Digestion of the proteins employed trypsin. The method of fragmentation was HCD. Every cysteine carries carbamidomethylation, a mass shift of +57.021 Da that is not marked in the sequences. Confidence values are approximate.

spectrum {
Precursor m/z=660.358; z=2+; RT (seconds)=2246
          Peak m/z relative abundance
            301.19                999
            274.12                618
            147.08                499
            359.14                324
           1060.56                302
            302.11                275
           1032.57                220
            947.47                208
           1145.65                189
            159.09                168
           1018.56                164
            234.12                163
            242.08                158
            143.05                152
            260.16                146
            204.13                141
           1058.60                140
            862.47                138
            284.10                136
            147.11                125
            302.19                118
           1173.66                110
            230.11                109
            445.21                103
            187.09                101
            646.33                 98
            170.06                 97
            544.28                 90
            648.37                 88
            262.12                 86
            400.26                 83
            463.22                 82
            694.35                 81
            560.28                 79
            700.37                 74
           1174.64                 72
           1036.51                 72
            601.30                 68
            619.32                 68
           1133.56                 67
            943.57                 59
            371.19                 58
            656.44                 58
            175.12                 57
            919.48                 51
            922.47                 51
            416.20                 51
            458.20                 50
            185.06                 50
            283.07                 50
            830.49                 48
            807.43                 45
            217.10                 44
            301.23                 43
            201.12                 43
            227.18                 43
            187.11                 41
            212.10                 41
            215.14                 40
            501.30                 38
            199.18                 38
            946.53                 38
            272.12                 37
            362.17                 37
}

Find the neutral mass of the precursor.
Multiplying (m/z − 1.00728) by 2 gives a neutral mass of 1318.701 Da.

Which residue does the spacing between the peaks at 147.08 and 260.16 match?
With a residue mass of 113.08, leucine or isoleucine (L/I) matches the gap of 113.08.

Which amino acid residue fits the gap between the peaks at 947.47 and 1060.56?
The spacing comes out at 113.09. That corresponds to leucine or isoleucine (L/I), residue mass 113.08.

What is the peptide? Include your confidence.
  NFDLRPGFIIQ, 99%

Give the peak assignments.
* 147.08 = y1
* 234.12 = a2
* 260.16 = y2
* 262.12 = b2
* 359.14 = b3-H2O
* 646.33 = b5
* 830.49 = y7
* 919.48 = a8
* 943.57 = y8
* 947.47 = b8
* 1032.57 = a9
* 1058.60 = y9
* 1060.56 = b9

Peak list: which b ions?
b2, b5, b8 and b9.